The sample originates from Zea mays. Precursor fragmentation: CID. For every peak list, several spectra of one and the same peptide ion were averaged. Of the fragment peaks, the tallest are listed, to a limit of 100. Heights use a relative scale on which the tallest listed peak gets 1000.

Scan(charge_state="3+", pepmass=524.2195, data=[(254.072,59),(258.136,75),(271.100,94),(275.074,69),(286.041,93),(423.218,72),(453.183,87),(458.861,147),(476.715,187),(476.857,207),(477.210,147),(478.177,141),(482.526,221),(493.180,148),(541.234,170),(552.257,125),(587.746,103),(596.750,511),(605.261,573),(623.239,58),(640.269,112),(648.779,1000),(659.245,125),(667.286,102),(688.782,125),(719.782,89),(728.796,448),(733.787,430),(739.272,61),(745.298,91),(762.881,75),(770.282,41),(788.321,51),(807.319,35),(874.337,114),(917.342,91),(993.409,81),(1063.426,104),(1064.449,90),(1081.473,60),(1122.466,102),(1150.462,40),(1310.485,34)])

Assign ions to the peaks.
423.22 → y3+
552.26 → y4+
667.29 → y5+
476.72 → y7++
1081.47 → y8+
541.23 → y8++
605.26 → y9++
648.78 → y10++
728.80 → y11++
275.07 → b2+
258.14 → y2-H2O+
1064.45 → y8-NH3+
596.75 → y9-NH3++
640.27 → y10-NH3++
719.78 → y11-H2O++
477.21 → y7++ iso1

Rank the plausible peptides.
NC(cam)SQEERDEFEK, probability 99%

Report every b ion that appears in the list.
b2.

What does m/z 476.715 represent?
Identity of m/z 476.715: y7++ - the last 7 residues (ERDEFEK), charge 2+.

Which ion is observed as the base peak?
m/z 648.779, ion y10++, the last 10 residues (SQEERDEFEK), charge 2+.

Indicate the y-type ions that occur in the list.
y3, y4, y5, y7, y8, y9, y10 and y11.